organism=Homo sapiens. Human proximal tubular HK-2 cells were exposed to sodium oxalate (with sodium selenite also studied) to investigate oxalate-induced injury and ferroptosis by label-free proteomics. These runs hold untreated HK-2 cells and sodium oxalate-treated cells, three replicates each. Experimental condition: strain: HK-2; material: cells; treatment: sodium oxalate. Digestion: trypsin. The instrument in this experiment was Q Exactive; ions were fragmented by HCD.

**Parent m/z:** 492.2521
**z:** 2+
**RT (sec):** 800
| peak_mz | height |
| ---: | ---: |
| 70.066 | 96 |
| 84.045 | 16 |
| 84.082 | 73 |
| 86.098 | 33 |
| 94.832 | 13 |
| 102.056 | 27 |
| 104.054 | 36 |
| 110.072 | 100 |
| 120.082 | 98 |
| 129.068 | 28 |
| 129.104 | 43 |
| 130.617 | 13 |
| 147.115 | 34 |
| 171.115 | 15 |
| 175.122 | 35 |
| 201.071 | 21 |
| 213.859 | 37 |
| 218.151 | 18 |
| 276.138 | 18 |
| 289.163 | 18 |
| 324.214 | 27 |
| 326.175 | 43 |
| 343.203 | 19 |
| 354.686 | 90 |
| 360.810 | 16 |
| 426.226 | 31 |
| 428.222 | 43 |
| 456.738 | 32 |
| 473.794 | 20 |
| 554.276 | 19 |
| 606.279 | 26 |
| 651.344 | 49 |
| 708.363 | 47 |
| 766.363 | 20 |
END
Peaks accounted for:
110.072: Imm-H
120.082: Imm-F
70.066: Imm-P
354.686: y6^2+
651.344: y5
708.363: y6
326.175: y5^2+
428.222: y7^2+
175.122: y1
456.738: y8^2+
426.226: y3
129.068: b2
276.138: b3
289.163: y2
84.045: Imm-Q-17
Top hit: AGFGPQHNR - 99%
Precursor mass error: +16.6 ppm | Intensity explained: 59% | Backbone bonds with an ion: 7 of 8 | Species: Homo sapiens | Measured neutral mass: 982.490 Da | Peptide ends: one end was not made by the enzyme | Stretches of unproven order: P5-Q6